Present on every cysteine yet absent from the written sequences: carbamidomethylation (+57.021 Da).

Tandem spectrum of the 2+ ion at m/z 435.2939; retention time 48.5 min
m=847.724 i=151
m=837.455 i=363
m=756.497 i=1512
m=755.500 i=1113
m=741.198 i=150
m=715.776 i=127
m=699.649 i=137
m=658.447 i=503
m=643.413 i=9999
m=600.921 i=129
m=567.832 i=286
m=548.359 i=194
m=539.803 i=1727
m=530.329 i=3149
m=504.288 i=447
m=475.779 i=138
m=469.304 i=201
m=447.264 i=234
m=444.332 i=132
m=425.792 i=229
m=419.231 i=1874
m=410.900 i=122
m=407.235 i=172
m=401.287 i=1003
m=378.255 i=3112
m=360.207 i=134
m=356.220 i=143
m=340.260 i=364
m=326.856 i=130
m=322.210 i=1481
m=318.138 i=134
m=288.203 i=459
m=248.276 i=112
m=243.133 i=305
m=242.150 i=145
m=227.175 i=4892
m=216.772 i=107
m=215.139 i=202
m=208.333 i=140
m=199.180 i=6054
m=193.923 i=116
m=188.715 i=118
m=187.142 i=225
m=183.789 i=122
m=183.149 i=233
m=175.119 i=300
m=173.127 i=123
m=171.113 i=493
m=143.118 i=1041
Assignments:
643.413	y5
199.180	a2
227.175	b2
530.329	y4
756.497	y6
322.210	y5(2+)
401.287	y3
288.203	y2
340.260	b3
243.133	internal IE
175.119	y1
215.139	internal IE-CO
469.304	b4
356.220	internal LIE
Ranking:
* LLIELIR	0.99
Mods: none
Molecular formula: C41H76N10O10
Precursor error: -1.5 ppm
Share of listed intensity explained: 67%
Backbone bonds with an ion: 6 of 6
Order not fixed by the main ion series: none

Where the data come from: Sample conditions: run type: standard. Peptide fragmentation: HCD. Material: synthetic peptides.